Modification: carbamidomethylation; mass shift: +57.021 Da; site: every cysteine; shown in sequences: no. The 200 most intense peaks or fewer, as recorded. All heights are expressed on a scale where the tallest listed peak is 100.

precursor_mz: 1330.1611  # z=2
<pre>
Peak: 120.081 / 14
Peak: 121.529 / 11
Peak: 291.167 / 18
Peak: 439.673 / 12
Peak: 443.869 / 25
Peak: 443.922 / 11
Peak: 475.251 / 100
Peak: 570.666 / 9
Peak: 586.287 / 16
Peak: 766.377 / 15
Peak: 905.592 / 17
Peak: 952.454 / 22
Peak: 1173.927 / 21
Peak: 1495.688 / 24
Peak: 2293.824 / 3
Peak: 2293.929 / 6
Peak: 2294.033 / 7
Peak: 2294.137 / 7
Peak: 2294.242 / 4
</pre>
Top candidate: LSTGNVNLFEDFLSGLWYQPSSGK
Estimated confidence: 0.60
Other possibilities: another sequence or form (0.40)
Peak assignments: immonium F (120.08) | y3+ (291.17) | y5+ (475.25) | y6-NH3+ (586.29) | y7+ (766.38) | y8+ (952.45)

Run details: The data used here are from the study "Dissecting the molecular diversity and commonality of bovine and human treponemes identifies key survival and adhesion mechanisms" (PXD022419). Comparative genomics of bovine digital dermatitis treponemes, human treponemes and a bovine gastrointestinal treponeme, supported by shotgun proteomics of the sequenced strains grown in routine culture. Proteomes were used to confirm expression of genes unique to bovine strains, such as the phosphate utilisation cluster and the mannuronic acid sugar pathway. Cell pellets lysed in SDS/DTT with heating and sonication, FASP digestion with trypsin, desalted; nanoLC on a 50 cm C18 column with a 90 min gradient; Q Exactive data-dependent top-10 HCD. Experimental condition: material: cell pellet. Digestion of the proteins employed trypsin. Acquisition was done on Q Exactive.